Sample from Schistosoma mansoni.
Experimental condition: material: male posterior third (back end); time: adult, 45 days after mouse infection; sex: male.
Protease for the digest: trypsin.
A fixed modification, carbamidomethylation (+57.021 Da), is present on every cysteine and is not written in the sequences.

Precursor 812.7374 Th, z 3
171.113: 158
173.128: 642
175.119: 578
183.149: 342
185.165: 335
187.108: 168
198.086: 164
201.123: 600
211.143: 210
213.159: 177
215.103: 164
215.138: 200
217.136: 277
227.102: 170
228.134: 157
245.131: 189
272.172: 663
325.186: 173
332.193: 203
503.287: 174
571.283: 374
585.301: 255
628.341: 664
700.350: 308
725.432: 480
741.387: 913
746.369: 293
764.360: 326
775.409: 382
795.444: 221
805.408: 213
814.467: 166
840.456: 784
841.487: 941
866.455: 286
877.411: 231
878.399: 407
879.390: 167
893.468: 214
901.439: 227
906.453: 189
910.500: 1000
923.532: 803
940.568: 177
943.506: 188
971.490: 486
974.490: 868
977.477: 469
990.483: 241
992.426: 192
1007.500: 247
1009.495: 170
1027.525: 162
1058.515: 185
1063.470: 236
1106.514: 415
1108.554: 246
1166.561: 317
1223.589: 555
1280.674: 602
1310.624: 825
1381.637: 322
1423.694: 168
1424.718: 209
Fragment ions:
mz,ion
185.165,a2
213.159,b2
503.287,y4
764.360,y6
901.439,b9-18
910.500,y8-64
974.490,y8
990.483,b10
Candidate sequences:
1. LVGAENAYTAQCALPINM(ox)LNEK - 0.60
Observed mass: 2435.190 Da